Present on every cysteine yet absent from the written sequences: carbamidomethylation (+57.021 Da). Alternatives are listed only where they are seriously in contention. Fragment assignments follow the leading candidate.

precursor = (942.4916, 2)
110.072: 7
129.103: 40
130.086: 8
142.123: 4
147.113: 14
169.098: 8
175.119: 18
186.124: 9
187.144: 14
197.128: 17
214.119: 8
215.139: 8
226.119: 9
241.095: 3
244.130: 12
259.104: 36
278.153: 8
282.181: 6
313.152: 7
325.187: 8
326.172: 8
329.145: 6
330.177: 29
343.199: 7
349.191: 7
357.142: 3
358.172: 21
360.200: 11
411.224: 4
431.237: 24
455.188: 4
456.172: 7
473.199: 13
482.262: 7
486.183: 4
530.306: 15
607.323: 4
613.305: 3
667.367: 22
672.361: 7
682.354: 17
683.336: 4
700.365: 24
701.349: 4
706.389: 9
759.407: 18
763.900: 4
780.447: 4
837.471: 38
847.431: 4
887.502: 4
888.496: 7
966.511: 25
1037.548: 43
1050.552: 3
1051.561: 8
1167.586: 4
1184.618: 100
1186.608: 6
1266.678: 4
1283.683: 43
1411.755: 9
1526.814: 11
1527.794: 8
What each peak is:
mz,ion
1184.618,y11
1283.683,y12
1037.548,y10
837.471,y8
259.104,b3
330.177,a4
966.511,y9
431.237,y4
700.365,b7
667.367,y6
358.172,b4
175.119,y1
682.354,b7-H2O
530.306,y5
473.199,b5
244.130,internal-DK
360.200,y3
1526.814,y14
186.124,internal-NV-CO
706.389,y13++
214.119,internal-NV
343.199,internal-VDK
110.072,immonium H
456.172,b5-NH3
329.145,internal-NVD
455.188,b5-H2O
763.900,y14++
683.336,b7-NH3
1167.586,y11-NH3
780.447,y7
847.431,b8
241.095,b3-H2O
Proposed sequence: GSNVDKVFAEGLHVAGQR [very strong]
Mods: none
Chemical formula: C81H130N26O26
Mass error: +2.0 ppm
Protein match: Profilin (NCU06397, V5IQ46)
Position in protein: 57-74
Species: Neurospora crassa

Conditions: The analysed material came from Neurospora crassa. Sample details: strain: FGSC 2489; genotype: wild type; medium: Vogel's salts, pre-grown on 2% sucrose; treatment: D-galacturonic acid + L-rhamnose; dose: 1 mM each; time: 2 minute. Protein cleavage by trypsin. Recorded on Q Exactive.